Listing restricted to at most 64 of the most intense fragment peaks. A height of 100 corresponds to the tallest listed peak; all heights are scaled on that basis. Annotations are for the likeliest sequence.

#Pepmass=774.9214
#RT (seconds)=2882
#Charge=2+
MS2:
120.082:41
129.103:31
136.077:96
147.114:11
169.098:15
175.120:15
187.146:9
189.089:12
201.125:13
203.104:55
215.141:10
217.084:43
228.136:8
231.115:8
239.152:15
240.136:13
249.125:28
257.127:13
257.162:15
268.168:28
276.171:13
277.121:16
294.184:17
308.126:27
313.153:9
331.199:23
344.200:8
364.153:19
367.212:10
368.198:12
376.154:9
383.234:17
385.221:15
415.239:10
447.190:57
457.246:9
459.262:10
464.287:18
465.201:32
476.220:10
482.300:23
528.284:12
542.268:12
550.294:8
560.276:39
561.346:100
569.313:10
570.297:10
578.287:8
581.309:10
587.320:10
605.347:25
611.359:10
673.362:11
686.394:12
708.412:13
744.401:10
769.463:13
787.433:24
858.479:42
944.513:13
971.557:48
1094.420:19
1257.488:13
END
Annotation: 120.082 imm. F | 187.146 internal-TI-CO | 189.089 a2 | 201.125 internal-TV | 203.104 y2 | 215.141 internal-TI | 217.084 b2 | 228.136 internal-VQ | 231.115 internal-FT-H2O | 249.125 internal-FT | 257.127 internal-QQ | 257.162 internal-QK | 277.121 internal-EF | 331.199 y3 | 364.153 b3 | 385.221 y7-H2O++ | 447.190 b4-H2O | 457.246 internal-TVQQ | 459.262 y4 | 465.201 b4 | 550.294 a5 | 560.276 b5-H2O | 569.313 y5-H2O | 570.297 y5-NH3 | 578.287 b5 | 587.320 y5 | 673.362 b6-H2O | 686.394 y6 | 744.401 b7-H2O | 787.433 y7 | 858.479 y8 | 944.513 b9-H2O | 971.557 y9
Candidates:
#1 SEFTILATVQQKPS [99%]
PTMs: none
Chemical formula: C69H113N17O23
Theoretical neutral mass: 1547.8195 Da
Intensity explained: 52%
Cleavages seen: 11 of 13
From protein: Protein kinase C-binding protein NELL1 (NELL1, Q92832)
Taxon: Homo sapiens
Measured neutral mass: 1547.828 Da
Residues whose order the peaks leave open: S1-E2, P13-S14

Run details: The sample is from Homo sapiens. Fragmentation was done with HCD.